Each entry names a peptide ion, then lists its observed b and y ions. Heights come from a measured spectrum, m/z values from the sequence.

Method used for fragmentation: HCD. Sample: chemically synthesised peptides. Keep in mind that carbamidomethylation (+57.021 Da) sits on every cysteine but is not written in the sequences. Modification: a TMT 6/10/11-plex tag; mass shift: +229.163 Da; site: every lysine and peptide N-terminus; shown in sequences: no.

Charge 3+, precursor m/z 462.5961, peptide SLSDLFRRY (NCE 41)
(956.495, 2) <y7>
(892.498, 1) <b6>
(869.463, 1) <y6>
(754.436, 2) <y5>
(745.429, 6) <b5>
(641.352, 2) <y4>
(632.345, 100) <b4>
(535.293, 5) <y8^2>
(517.318, 22) <b3>
(494.283, 1) <y3>
(478.751, 2) <y7^2>
(435.235, 2) <y6^2>
(430.286, 34) <b2>
(377.722, 40) <y5^2>
(338.182, 11) <y2>
(317.202, 40) <b1>
(247.645, 2) <y3^2>
(182.081, 1) <y1>

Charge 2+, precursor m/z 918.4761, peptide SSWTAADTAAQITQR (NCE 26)
(1519.750, 4) <y14>
(1432.727, 11) <b12>
(1319.643, 7) <b11>
(1246.639, 17) <y12>
(1191.584, 7) <b10>
(1145.591, 18) <y11>
(1120.547, 6) <b9>
(1074.554, 17) <y10>
(1049.510, 6) <b8>
(1003.517, 16) <y9>
(948.462, 87) <b7>
(888.490, 100) <y8>
(833.435, 20) <b6>
(787.442, 10) <y7>
(762.398, 22) <b5>
(716.405, 9) <y6>
(691.361, 26) <b4>
(645.368, 8) <y5>
(590.314, 32) <b3>
(517.309, 7) <y4>
(404.234, 33) <b2>
(317.202, 26) <b1>
(303.178, 4) <y2>
(175.119, 24) <y1>

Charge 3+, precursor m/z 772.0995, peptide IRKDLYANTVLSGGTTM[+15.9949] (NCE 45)
(1432.868, 2) <b8>
(1247.788, 1) <b6>
(971.640, 4) <b4>
(816.995, 6) <b10^2>
(767.461, 16) <b9^2>
(716.937, 46) <b8^2>
(659.916, 12) <b7^2>
(624.397, 13) <b6^2>
(542.866, 9) <b5^2>
(499.355, 5) <b2>
(486.324, 52) <b4^2>
(428.810, 3) <b3^2>
(368.149, 4) <y3>
(343.254, 7) <b1>
(267.101, 45) <y2>
(166.053, 100) <y1>

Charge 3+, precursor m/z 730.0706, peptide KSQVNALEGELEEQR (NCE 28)
(1287.618, 21) <y11>
(1173.575, 14) <y10>
(1102.537, 24) <y9>
(1007.547, 14) <b14^2>
(989.453, 52) <y8>
(943.517, 59) <b13^2>
(878.996, 28) <b12^2>
(860.411, 66) <y7>
(814.475, 24) <b11^2>
(803.389, 10) <y6>
(757.933, 83) <b10^2>
(693.411, 28) <b9^2>
(674.347, 24) <y5>
(664.901, 97) <b8^2>
(600.379, 83) <b7^2>
(561.263, 10) <y4>
(543.837, 100) <b6^2>
(508.319, 59) <b5^2>
(451.297, 48) <b4^2>
(432.220, 21) <y3>
(401.763, 31) <b3^2>
(303.178, 55) <y2>
(175.119, 17) <y1>

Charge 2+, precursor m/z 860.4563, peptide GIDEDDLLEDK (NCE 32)
(1433.721, 3) <y10>
(1344.637, 54) <b10>
(1320.637, 13) <y9>
(1229.610, 20) <b9>
(1205.610, 31) <y8>
(1100.567, 21) <b8>
(1076.567, 10) <y7>
(987.483, 24) <b7>
(961.540, 27) <y6>
(874.399, 72) <b6>
(846.513, 44) <y5>
(759.372, 40) <b5>
(733.429, 17) <y4>
(644.345, 11) <b4>
(620.345, 21) <y3>
(515.303, 68) <b3>
(491.303, 27) <y2>
(400.276, 18) <b2>
(376.276, 100) <y1>
(287.192, 15) <b1>

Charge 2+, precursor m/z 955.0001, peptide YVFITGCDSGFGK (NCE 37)
(853.502, 3) <b5>
(839.446, 4) <y6>
(752.454, 8) <b4>
(724.419, 20) <y5>
(639.370, 47) <b3>
(637.387, 8) <y4>
(580.366, 9) <y3>
(492.302, 70) <b2>
(433.297, 22) <y2>
(393.234, 100) <b1>
(376.276, 18) <y1>

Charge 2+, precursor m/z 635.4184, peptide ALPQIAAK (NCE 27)
(969.629, 8) <y7>
(894.561, 3) <b7>
(856.545, 89) <y6>
(823.524, 4) <b6>
(759.493, 3) <y5>
(752.487, 5) <b5>
(639.403, 4) <b4>
(631.434, 4) <y4>
(518.350, 8) <y3>
(485.318, 10) <y7^2>
(447.313, 4) <y2>
(428.776, 7) <y6^2>
(414.291, 100) <b2>
(376.276, 6) <y1>
(301.207, 25) <b1>

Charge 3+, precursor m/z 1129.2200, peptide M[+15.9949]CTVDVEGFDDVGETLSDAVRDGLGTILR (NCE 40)
(1505.227, 3) <y28^2>
(1325.154, 7) <y25^2>
(1267.640, 34) <y24^2>
(1218.106, 8) <y23^2>
(1170.695, 11) <y11>
(1137.512, 6) <b8>
(1080.490, 9) <b7>
(994.026, 43) <y19^2>
(951.448, 4) <b6>
(936.513, 78) <y18^2>
(886.979, 8) <y17^2>
(858.468, 5) <y16^2>
(852.379, 19) <b5>
(844.489, 18) <y8>
(793.947, 28) <y15^2>
(743.423, 7) <y14^2>
(737.352, 5) <b4>
(729.462, 100) <y7>
(686.881, 4) <y13^2>
(643.365, 5) <y12^2>
(638.284, 5) <b3>
(585.851, 89) <y11^2>
(559.356, 9) <y5>
(550.333, 6) <y10^2>
(537.236, 4) <b2>
(500.799, 5) <y9^2>
(401.287, 6) <y3>
(377.206, 6) <b1>
(365.235, 3) <y7^2>
(288.203, 8) <y2>
(175.119, 63) <y1>

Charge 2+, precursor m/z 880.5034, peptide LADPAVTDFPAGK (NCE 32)
(1417.752, 3) <y12>
(1346.715, 3) <y11>
(1231.688, 35) <y10>
(1159.620, 5) <b9>
(1134.636, 1) <y9>
(1063.599, 3) <y8>
(1012.551, 15) <b8>
(964.530, 10) <y7>
(897.524, 2) <b7>
(863.482, 5) <y6>
(796.477, 7) <b6>
(748.456, 29) <y5>
(697.408, 7) <b5>
(626.371, 1) <b4>
(601.387, 30) <y4>
(529.318, 100) <b3>
(504.334, 1) <y3>
(433.297, 9) <y2>
(414.291, 11) <b2>
(376.276, 5) <y1>
(343.254, 13) <b1>